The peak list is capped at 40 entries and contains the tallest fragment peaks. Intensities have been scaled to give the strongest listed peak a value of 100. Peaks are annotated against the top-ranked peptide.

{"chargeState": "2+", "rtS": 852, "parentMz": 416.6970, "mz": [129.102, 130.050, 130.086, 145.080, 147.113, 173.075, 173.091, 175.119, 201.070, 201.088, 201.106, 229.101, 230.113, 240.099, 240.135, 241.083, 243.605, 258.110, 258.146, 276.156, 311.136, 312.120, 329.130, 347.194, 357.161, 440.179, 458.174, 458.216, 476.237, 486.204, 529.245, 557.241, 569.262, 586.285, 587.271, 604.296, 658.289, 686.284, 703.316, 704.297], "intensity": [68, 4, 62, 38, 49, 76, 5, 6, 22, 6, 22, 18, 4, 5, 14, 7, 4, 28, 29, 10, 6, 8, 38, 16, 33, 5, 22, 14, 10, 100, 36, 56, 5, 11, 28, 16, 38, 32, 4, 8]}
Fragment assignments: -
Suggested sequence: no reliable match
Observed mass: 831.379 Da

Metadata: Species of origin: Homo sapiens. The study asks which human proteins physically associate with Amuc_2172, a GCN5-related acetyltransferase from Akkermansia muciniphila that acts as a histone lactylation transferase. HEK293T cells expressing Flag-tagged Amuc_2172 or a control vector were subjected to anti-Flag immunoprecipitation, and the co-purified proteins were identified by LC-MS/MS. Conditions of this sample: strain: HEK293T; material: cells; genotype: overexpression of Flag-tagged Amuc_2172; treatment: bait: Flag-Amuc_2172; extract: anti-Flag immunoprecipitation. The sample was digested using trypsin. Spectra were recorded on Orbitrap Fusion Lumos using HCD fragmentation.